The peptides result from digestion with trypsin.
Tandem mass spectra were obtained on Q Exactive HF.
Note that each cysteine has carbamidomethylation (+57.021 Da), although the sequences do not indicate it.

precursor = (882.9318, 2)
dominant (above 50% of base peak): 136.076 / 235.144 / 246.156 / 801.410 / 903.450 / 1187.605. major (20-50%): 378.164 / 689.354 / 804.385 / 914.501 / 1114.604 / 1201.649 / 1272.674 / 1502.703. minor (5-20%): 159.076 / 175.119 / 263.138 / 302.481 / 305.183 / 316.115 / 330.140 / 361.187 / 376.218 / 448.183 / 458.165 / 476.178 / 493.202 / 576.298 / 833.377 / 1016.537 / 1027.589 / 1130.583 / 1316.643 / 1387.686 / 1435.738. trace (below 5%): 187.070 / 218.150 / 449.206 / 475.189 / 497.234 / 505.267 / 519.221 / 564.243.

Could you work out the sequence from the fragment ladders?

Precursor m/z = 882.9318, charge = 2+, neutral mass = 1763.849 Da.

y ions in order from the C-terminus, measured from water plus a proton (19.018):
y1 175.119: +156.101 = R
y2 246.156: +71.037 = A
y3 361.187: +115.031 = D
y(n) 689.354: +328.167 = a stretch of undetermined residues
y(n) 804.385: +115.031 = D
y(n) 903.450: +99.065 = V
y(n) 1016.537: +113.087 = L/I
y(n) 1130.583: +114.046 = N
y(n) 1187.605: +57.022 = G
y(n) 1316.643: +129.038 = E
y(n) 1387.686: +71.043 = A
y(n) 1502.703: +115.017 = D
Step from the final y ion to the whole peptide (MH+): 262.15 = a stretch of undetermined residues

From a start of one proton (1.007), the b ions read from the N-terminal end:
b2 263.138: +262.131 = a gap that may be V + Y (this step gives no order)
b3 378.164: +115.026 = D
b4 449.206: +71.042 = A

These singly charged ions give only part of the sequence: (262.131 Da)DAEGNLVD(328.167 Da)DAR. Mass does not tell L from I, so L stands for either.

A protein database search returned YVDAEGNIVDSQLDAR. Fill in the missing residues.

262.131 Da is YV, whose residues add up to 262.132.
328.167 Da is SQL, whose residues add up to 328.175.
Total: 1763.833 Da calculated, 1763.849 Da from the precursor.

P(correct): 90%
Peak labels: y1 175.119 | y2 246.156 | y3 361.187 | y6 689.354 | y7 804.385 | y8 903.450 | y9 1016.537 | y10 1130.583 | y11 1187.605 | y12 1316.643 | y13 1387.686 | y14 1502.703 | b2 263.138 | b3 378.164 | b4 449.206 | a2 235.144 | DA internal 187.070 | DAE internal 316.115 | imm. Y 136.076
Likely co-fragmented peptide: TGGNYASSLLPQAEASAK (2+), giving b2 159.076 | y2 218.150 | y3 305.183 | b4 330.140 | y4 376.218 | b5 493.202 | b6 564.243 | y6 576.298 | y8 801.410 | y11 1114.604 | y12 1201.649 | y13 1272.674 | y14 1435.738